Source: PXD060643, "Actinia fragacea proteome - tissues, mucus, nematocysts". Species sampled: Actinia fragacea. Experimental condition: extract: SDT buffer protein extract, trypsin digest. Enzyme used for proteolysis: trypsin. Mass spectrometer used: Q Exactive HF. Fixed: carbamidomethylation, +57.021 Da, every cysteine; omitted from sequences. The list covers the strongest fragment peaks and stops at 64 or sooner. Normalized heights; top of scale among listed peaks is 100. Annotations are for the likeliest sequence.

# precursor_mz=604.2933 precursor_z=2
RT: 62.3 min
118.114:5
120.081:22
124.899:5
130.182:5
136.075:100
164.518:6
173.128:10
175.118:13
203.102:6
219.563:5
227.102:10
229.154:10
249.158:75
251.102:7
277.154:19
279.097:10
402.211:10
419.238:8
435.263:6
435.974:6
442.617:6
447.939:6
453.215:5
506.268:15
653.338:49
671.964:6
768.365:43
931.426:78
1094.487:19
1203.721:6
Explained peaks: 175.118 y1, 419.238 y3, 506.268 y4, 653.338 y5, 768.365 y6, 931.426 y7, 1094.487 y8, 277.154 b2, 402.211 y3-NH3, 249.158 a2, 251.102 int(YD-CO), 279.097 int(YD), 120.081 imm F, 136.075 imm Y
Peptide call: LYYDFSPFR - confident, 99%
Modifications: none
Formula: C60H78N12O15
Error: +0.9 ppm
Share of listed intensity explained: 82%
Cleavages seen: 7 of 8
Protein: DELTA-actitoxin-Afr1c (A0A515MEN7)
Residues: 136-144
Neutral mass: 1206.572 Da
Peptide ends: one end was not made by the enzyme
Order taken from the database: P7-F8